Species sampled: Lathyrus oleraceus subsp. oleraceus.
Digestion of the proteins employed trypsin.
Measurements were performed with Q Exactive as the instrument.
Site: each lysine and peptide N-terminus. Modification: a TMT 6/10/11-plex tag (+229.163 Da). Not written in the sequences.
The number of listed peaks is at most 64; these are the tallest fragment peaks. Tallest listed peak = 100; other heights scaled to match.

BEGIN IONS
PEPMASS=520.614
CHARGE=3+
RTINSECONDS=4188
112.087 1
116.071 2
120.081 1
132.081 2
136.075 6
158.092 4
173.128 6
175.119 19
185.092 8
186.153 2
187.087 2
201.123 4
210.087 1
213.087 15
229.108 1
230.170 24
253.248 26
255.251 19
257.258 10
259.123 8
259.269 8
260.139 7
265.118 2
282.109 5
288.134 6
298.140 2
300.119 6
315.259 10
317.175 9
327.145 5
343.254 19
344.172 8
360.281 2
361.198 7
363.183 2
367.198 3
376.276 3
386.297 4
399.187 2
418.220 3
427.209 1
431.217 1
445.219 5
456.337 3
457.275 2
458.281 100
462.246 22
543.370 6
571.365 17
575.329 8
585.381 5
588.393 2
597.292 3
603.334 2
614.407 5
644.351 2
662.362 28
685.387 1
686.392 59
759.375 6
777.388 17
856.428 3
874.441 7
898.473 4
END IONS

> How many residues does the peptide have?
It contains 11 residues.

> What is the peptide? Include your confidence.
#1 LDIDPDSITWR: confident, 99%

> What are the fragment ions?
* 175.119 = y1
* 361.198 = y2
* 462.246 = y3
* 575.329 = y4
* 662.362 = y5
* 777.388 = y6
* 874.441 = y7
* 343.254 = b1
* 458.281 = b2
* 571.365 = b3
* 686.392 = b4
* 898.473 = b6
* 158.092 = y1-NH3
* 344.172 = y2-NH3
* 445.219 = y3-NH3
* 644.351 = y5-H2O
* 759.375 = y6-H2O
* 856.428 = y7-H2O
* 315.259 = a1
* 543.370 = a3
* 173.128 = int SI-CO
* 185.092 = int DP-CO
* 201.123 = int SI
* 213.087 = int DP
* 260.139 = int TW-CO
* 282.109 = int PDS-H2O
* 288.134 = int TW
* 300.119 = int PDS
* 112.087 = imm(R-NH3)
* 230.170 = cleaved tag

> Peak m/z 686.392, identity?
m/z 686.392 is b4: the first 4 residues (LDID), charge 1+.

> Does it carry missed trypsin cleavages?
Missed cleavages: none.